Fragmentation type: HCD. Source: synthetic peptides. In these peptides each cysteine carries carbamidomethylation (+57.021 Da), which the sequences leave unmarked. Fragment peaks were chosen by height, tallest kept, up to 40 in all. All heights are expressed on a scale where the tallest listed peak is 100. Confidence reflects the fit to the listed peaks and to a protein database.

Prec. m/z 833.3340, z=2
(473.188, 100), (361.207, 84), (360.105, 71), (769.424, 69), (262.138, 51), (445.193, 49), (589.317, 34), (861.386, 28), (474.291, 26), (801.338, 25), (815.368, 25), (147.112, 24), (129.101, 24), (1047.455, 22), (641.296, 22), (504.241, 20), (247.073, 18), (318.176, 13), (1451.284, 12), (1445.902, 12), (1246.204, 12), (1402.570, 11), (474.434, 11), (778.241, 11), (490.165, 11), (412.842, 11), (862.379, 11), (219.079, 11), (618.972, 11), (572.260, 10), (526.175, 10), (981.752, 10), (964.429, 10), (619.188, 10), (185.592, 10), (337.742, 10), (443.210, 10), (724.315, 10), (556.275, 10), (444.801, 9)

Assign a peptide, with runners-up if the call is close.
MDENEWGYHGEGNK
ID confidence: confident, 99%

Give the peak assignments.
| m/z | ion |
|---|---|
| 129.101 | y1-H2O |
| 147.112 | y1 |
| 219.079 | a2 |
| 247.073 | b2 |
| 318.176 | y3 |
| 490.165 | b4 |
| 504.241 | y5 |
| 641.296 | y6 |
| 861.386 | y8 |
| 1047.455 | y9 |
| 1402.570 | y12-NH3 |

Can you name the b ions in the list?
b2 and b4.

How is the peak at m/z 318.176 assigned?
m/z 318.176 = y3; the last 3 residues (GNK), charge 1+.

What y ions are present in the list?
y1, y3, y5, y6, y8 and y9.